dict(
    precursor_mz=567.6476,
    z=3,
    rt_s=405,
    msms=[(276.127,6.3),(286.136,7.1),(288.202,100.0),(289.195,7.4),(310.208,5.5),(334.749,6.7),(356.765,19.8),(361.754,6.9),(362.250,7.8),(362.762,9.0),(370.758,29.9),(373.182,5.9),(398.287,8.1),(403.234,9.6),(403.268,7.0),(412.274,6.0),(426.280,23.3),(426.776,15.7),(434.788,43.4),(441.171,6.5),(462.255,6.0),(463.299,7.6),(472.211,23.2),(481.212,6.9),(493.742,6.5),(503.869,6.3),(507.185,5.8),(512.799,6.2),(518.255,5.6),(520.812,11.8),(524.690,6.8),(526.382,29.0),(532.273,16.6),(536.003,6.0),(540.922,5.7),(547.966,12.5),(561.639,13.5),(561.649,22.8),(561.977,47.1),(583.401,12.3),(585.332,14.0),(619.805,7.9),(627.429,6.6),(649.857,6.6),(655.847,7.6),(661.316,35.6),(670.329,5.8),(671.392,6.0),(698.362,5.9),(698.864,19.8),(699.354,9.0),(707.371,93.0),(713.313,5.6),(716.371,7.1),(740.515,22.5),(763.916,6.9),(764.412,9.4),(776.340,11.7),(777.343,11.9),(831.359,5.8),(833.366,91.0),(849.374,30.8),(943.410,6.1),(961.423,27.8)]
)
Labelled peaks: 288.202 y2 +LR | 403.234 y3 +D | 532.273 y4 +E | 661.316 y5 +E | 776.340 y6 +D | 833.366 y7 +G | 961.423 y8 +Q | 481.212 y8(2+) | 716.371 y12(2+) | 398.287 b3 +RIK | 526.382 b4 +K | 627.429 b5 +T | 740.515 b6 +I | 370.758 b6(2+) | 434.788 b7(2+) +Q | 463.299 b8(2+) +G | 520.812 b9(2+) +D | 585.332 b10(2+) +E | 649.857 b11(2+) +E | 707.371 b12(2+) +D | 763.916 b13(2+) +L | 943.410 y8-18 | 472.211 y8-18(2+) | 764.412 y13-17(2+) | 361.754 b6-18(2+) | 362.250 b6-17(2+) | 426.280 b7-17(2+) | 698.362 b12-18(2+) | 698.864 b12-17(2+) | 561.649 prec-18(3+) | 561.977 prec-17(3+)
Best hit: RIKKTIQGDEEDLR, 99%
Modifications: none
Precursor mass error: -0.4 ppm
Explained intensity: 73%
Bonds covered: 12 of 13
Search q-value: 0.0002
Protein: Alpha-soluble NSF attachment protein (Napa, Q9DB05)
Residues: 282-295
Species: Mus musculus
Observed mass: 1699.921 Da

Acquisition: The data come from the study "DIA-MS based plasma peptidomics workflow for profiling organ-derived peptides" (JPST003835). Sample species: Mus musculus. Recorded for this sample: material: kidney; extract: endogenous peptide extract. These peptides were analyzed without prior protease digestion. The mass spectrometer was timsTOF HT.